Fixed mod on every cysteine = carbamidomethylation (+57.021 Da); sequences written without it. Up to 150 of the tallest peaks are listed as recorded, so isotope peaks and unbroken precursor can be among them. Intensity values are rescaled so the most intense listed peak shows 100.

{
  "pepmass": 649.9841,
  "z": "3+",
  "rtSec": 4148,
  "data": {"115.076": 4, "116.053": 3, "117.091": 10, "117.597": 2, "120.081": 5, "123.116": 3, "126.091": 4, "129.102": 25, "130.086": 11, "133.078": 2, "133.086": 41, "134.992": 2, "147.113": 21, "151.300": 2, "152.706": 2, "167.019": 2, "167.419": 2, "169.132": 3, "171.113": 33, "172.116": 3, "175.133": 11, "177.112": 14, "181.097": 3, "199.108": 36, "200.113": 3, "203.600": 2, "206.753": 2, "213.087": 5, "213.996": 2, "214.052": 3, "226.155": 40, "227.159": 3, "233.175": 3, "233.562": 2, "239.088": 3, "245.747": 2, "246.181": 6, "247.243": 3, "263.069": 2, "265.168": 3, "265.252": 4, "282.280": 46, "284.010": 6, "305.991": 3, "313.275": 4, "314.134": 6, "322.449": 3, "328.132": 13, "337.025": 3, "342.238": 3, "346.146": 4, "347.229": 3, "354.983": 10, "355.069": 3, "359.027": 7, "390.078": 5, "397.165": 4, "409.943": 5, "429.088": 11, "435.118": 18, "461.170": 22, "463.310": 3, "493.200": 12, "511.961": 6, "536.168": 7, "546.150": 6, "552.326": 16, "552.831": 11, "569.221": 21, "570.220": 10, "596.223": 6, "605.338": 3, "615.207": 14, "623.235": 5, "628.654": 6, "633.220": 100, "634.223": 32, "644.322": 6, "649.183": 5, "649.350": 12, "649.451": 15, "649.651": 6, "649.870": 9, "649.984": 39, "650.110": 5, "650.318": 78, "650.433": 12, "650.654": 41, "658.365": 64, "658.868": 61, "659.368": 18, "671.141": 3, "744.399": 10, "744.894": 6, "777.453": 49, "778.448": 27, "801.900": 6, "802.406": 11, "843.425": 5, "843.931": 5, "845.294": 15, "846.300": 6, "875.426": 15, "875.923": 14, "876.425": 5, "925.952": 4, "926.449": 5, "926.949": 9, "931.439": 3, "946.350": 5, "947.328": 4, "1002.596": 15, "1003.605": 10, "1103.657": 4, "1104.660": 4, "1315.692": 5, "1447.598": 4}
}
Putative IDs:
1. PTM(ox)DGDPDTPKPVSFTVK - near certain
Mods: oxidation on M3
Monoisotopic mass: 1946.9295 Da
Error: +0.5 ppm
Organism: Homo sapiens
Observed mass: 1946.930 Da
Labelled peaks:
imm. F	120.08
y1-H2O	129.10
y1-NH3	130.09
y1	147.11
a2	171.11
a2 iso1	172.12
b2-H2O	181.10
b2	199.11
b2 iso1	200.11
internal DP	213.09
internal PK	226.16
internal PK iso1	227.16
y2	246.18
internal M(ox)D	263.07
internal PDT	314.13
b3-H2O	328.13
b3	346.15
y3	347.23
internal M(ox)DGD	435.12
b4	461.17
y10++	552.33
y10++ iso1	552.83
b6-CH4SO	569.22
b6-CH4SO iso1	570.22
b6-H2O	615.21
prec-CH4SO+++	628.65
b6	633.22
b6 iso1	634.22
prec-NH3+++	644.32
prec+++	649.98
prec+++ iso1	650.32
prec+++ iso2	650.65
y12++	658.37
y12++ iso1	658.87
y12++ iso2	659.37
y14++	744.40
y7	777.45
y15++	801.90
y15++ iso1	802.41
y16-CH4SO++	843.43
y16-CH4SO++ iso1	843.93
b8	845.29
b8 iso1	846.30
y16++	875.43
y16++ iso1	875.92
y16++ iso2	876.43
y17++	925.95
y17++ iso1	926.45
y17++ iso2	926.95
b9	946.35
y9	1002.60
y9 iso1	1003.61
y10	1103.66
y10 iso1	1104.66

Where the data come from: This sample is of Homo sapiens origin. Protease for the digest: trypsin. The fragments were produced by HCD.